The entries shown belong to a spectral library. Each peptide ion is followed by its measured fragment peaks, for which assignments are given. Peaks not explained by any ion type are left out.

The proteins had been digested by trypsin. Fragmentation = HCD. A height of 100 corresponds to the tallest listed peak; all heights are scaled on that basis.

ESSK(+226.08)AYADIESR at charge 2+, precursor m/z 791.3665
175.120,14 [y1]
189.087,5 [a2]
199.071,4 [b2-H2O]
262.151,25 [y2]
374.164,3 [y3-NH3]
391.194,22 [y3]
424.203,24 [int(SK(+226.08)-H2O)]
442.212,5 [int(SK(+226.08))]
504.282,24 [y4]
619.309,26 [y5]
639.815,20 [y9++]
640.287,15 [b4-H2O]
683.332,17 [y10++]
690.344,59 [y6]
711.314,17 [b5-H2O]
726.839,4 [y11++]
853.407,98 [y7]
906.428,4 [y8-H2O]
924.445,100 [y8]
1278.622,4 [y9]
Confidence in the match: 0.90

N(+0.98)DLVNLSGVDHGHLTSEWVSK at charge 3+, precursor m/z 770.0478
159.092,33 [Imm-W]
231.062,69 [b2]
234.145,59 [y2]
316.150,34 [a3]
333.215,19 [y3]
344.147,100 [b3]
443.212,15 [b4]
519.293,18 [y4]
640.825,27 [y11++]
776.383,31 [y14++]
819.902,88 [y15++]
836.417,16 [y7]
876.439,36 [y16++]
924.452,15 [y17-H2O++]
924.958,19 [y17-NH3++]
925.456,29 [y17-NH3++ iso1]
933.464,96 [y17++]
949.499,23 [y8]
982.999,20 [y18++]
983.495,29 [y18++ iso1]
1143.582,29 [y10]
1280.630,15 [y11]
1395.674,17 [y12]
Confidence in the match: 0.95

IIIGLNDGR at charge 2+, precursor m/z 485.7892
175.118,20 [y1]
199.181,100 [a2]
227.176,42 [b2]
232.140,44 [y2]
284.198,4 [int(IIG)]
347.166,9 [y3]
444.180,4 [y4-NH3]
461.211,7 [y4]
556.292,6 [y5-H2O]
574.301,8 [y5]
631.316,55 [y6]
744.402,86 [y7]
Confidence in the match: 0.99

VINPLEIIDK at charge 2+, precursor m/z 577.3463
129.102,14 [y1-H2O]
130.086,8 [y1-NH3]
147.113,14 [y1]
185.165,100 [a2]
213.161,43 [b2]
228.135,14 [int(IN)]
340.188,12 [int(PLE)]
375.225,14 [y3]
414.248,19 [y7++]
453.272,18 [int(PLEI)]
488.309,13 [y4]
566.354,10 [int(PLEII)]
617.356,21 [y5]
730.446,7 [y6]
827.488,55 [y7]
941.534,54 [y8]
Confidence in the match: 0.99

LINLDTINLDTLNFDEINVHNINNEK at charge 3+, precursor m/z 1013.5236
217.082,17 [int(DT)]
227.175,58 [b2]
228.135,75 [int(IN)]
341.218,100 [b3]
343.158,32 [int(NLD)]
444.212,55 [int(NLDT)]
454.299,23 [b4]
456.245,17 [int(INLD)]
504.243,31 [y4]
652.366,17 [b6-H2O]
731.365,29 [y6]
793.378,23 [y13++]
850.417,19 [y14++]
868.424,59 [y7]
957.479,26 [y16++]
1005.981,15 [y17-H2O++]
1071.530,17 [y18++]
1081.545,42 [y9]
1128.538,27 [y19++]
1194.635,27 [y10]
1323.675,22 [y11]
1438.693,29 [y12]
1585.751,21 [y13]
1699.811,39 [y14]
Confidence in the match: 0.99

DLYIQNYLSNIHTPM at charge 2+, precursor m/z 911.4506
201.124,50 [a2]
229.118,60 [b2]
247.112,36 [y2]
392.181,100 [b3]
467.202,17 [y4-H2O]
485.220,18 [y4]
505.258,14 [b4]
650.318,17 [y11-H2O++]
799.387,16 [y7]
1189.579,20 [y10]
1317.632,19 [y11]
Confidence in the match: 0.99